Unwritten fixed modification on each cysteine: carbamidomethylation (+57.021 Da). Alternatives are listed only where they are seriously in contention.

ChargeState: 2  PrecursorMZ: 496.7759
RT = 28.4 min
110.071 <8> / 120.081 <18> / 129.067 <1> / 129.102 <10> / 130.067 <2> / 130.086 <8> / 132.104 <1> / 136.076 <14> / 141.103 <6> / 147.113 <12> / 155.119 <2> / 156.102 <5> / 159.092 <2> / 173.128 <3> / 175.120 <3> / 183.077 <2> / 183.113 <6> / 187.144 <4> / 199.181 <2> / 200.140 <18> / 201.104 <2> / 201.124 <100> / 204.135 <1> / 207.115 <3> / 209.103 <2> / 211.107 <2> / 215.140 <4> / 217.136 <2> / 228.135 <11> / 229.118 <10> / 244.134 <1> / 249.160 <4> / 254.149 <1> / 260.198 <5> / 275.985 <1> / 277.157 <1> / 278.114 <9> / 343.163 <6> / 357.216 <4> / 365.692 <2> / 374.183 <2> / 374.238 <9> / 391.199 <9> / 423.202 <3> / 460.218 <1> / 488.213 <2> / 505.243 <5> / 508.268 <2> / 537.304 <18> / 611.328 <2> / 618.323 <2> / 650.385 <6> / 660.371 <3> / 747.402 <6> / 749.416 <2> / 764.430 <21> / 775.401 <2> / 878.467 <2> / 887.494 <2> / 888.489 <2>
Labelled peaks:
129.102 y1-H2O
130.086 y1-NH3
136.076 imm. Y
147.113 y1
200.140 internal-IN-CO
201.124 a2
211.107 b2-H2O
228.135 internal-IN
229.118 b2
249.160 internal-IY-CO
260.198 y2
277.157 internal-IY
278.114 internal-YN
343.163 b3
357.216 y3-NH3
374.238 y3
391.199 internal-NIY
505.243 internal-NIYN
537.304 y4
650.385 y5
747.402 y6-NH3
764.430 y6
Best hit: DINIYNIK
Confidence: 0.98
Chemical formula: C45H73N11O14; Precursor mass error: +3.4 ppm; Backbone bonds with an ion: 6 of 7; Order not fixed by the main ion series: D1-I2

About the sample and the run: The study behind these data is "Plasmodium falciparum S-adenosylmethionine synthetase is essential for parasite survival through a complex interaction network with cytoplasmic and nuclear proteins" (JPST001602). Conditions of this sample: organism: Plasmodium falciparum; strain: NF54; extract: streptavidin pull-down of biotinylated proteins; method: nanoLC-MS/MS Orbitrap Exploris 480 DDA positive mode. Proteins were cut into peptides with trypsin. Tandem mass spectra were obtained by HCD.